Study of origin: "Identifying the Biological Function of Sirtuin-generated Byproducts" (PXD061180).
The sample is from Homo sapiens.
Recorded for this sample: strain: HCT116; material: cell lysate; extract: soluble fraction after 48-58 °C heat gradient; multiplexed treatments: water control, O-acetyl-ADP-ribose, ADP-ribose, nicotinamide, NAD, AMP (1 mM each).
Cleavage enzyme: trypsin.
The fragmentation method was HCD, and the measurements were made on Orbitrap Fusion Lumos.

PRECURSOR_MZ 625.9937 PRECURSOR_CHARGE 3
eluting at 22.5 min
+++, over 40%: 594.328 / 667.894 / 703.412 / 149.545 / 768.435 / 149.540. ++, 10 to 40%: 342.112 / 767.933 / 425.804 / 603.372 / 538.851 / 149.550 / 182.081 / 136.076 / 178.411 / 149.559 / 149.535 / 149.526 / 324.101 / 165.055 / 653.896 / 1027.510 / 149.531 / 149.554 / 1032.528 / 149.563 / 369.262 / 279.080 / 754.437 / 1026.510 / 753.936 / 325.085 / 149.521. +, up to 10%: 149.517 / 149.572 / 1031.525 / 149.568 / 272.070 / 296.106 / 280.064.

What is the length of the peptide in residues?
Its length is 10 residues.

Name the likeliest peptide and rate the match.
[TMTpro]-K[TMTpro]LPEEEAEC[Carbamidomethyl]Y - 99%

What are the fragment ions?
  136.076 immonium Y
  182.081 y1
  324.101 y2-H2O
  342.112 y2
  369.262 b1^2
  425.804 b2^2
  538.851 b4^2
  603.372 b5^2
  667.894 b6^2
  703.412 b7^2
  767.933 b8^2
  768.435 b8^2 iso1

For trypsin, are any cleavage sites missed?
After K1; 1 in total.

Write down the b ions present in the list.
b1, b2, b4, b5, b6, b7 and b8.